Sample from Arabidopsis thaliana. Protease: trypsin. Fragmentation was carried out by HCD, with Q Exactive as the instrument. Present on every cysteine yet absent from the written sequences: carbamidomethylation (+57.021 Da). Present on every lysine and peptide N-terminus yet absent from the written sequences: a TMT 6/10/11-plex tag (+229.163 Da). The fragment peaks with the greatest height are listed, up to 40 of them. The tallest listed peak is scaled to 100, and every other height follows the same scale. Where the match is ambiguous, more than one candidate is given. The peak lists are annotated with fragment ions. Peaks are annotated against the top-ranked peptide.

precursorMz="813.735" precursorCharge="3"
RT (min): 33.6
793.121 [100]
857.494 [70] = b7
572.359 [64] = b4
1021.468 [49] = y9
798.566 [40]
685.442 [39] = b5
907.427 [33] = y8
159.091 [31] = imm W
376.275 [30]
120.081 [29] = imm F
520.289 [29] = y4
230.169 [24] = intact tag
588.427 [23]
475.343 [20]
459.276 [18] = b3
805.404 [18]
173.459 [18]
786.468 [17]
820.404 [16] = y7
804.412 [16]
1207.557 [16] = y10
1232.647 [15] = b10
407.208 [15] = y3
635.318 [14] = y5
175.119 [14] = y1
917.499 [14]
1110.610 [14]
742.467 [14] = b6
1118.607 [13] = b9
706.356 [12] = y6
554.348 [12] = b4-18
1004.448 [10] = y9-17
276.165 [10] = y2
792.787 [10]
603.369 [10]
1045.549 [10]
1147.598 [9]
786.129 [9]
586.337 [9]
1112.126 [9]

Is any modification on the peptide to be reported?
No.

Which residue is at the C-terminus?
That is arginine (R).

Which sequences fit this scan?
AASLIGDFNNWNSNADIMTR (prob. 0.99)

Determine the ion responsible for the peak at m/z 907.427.
The peak at m/z 907.427 is the ion y8, which here means the last 8 residues (SNADIMTR), charge 1+.

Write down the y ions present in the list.
y1, y2, y3, y4, y5, y6, y7, y8, y9 and y10.